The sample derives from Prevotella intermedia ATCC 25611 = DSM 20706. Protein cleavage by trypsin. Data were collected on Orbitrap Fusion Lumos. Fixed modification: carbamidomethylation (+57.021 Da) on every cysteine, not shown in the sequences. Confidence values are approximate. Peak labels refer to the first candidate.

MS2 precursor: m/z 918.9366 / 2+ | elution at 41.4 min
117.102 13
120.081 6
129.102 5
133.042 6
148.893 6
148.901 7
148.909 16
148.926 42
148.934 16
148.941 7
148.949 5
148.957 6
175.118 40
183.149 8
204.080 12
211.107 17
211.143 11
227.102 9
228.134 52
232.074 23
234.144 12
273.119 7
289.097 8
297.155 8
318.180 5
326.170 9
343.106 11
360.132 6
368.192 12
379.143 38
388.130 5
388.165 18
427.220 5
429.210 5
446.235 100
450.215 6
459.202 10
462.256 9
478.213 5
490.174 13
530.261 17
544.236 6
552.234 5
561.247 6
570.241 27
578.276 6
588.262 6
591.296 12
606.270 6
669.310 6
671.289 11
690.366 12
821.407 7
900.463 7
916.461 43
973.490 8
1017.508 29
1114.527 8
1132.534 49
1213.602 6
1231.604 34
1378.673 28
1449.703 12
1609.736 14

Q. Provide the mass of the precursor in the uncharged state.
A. With 1.00728 as the proton mass, (m/z − 1.00728) × 2 = 1835.859 Da.

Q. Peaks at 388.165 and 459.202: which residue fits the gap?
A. The gap amounts to 71.037; the matching residue is alanine (A) at residue mass 71.037.

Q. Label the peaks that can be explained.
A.
y2+ 234.144
y4+ 462.256
y5+ 591.296
y6+ 690.366
y8+ 916.461
y9+ 1017.508
y10+ 1132.534
y11+ 1231.604
y12+ 1378.673
y13+ 1449.703
y14+ 1609.736
b2+ 228.134
b3+ 388.165
b4+ 459.202
b5+ 606.270
y1-H2O+ 129.102
y10-H2O+ 1114.527
y11-H2O+ 1213.602
b2-NH3+ 211.107
b5-H2O+ 588.262
a5+ 578.276
internal-CA-CO 204.080
internal-PE 227.102
internal-CA 232.074
internal-QC 289.097
internal-AFV 318.180
internal-PEV 326.170
internal-QCA 360.132
internal-CAF 379.143
internal-TPEV 427.220
internal-CAFV 478.213
internal-PEVED 570.241
immonium F 120.081
immonium C(cam) 133.042

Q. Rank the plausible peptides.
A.
#1 VQCAFVDTPEVEDISK [0.99]

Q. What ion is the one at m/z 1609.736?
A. Identity of m/z 1609.736: y14+ - the last 14 residues (CAFVDTPEVEDISK), charge 1+.

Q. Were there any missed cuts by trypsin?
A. No missed sites.

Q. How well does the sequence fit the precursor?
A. That is an error of -1.4 ppm, since the calculated m/z is 918.9378.

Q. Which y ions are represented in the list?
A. y2, y4, y5, y6, y8, y9, y10, y11, y12, y13 and y14.